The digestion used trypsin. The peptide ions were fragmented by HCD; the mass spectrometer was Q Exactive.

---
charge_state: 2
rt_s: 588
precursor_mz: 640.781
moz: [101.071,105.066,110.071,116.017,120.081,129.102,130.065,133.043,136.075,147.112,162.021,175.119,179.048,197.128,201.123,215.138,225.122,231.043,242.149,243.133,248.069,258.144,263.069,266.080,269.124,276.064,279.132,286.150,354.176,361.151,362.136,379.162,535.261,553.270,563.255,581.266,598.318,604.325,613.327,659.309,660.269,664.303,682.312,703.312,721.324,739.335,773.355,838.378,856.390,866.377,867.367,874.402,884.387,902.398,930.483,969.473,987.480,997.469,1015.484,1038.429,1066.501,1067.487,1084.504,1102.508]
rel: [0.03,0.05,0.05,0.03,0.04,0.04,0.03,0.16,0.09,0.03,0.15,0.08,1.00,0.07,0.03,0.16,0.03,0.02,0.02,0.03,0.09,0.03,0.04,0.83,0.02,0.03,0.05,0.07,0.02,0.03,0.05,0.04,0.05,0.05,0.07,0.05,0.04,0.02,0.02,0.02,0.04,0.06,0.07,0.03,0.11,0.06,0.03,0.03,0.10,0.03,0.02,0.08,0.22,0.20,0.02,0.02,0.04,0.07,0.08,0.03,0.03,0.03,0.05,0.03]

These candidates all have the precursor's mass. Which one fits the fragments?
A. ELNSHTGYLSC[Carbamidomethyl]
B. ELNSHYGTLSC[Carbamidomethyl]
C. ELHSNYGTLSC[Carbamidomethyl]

A

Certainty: 99%
Fragment ions: {"y1": 179.048, "y2": 266.080, "y3": 379.162, "y9": 1038.429, "b2": 243.133, "b5": 581.266, "b6": 682.312, "b7": 739.335, "b8": 902.398, "b9": 1015.484, "b10": 1102.508, "y2-H2O": 248.069, "y3-H2O": 361.151, "b2-H2O": 225.122, "b5-H2O": 563.255, "b6-H2O": 664.303, "b7-H2O": 721.324, "b8-H2O": 884.387, "b9-H2O": 997.469, "b10-H2O": 1084.504, "a2": 215.138, "a5": 553.270, "a8": 874.402, "a9": 987.480, "internal-LS": 201.123, "imm(H)": 110.071, "imm(C(cam))": 133.043, "imm(Y)": 136.075}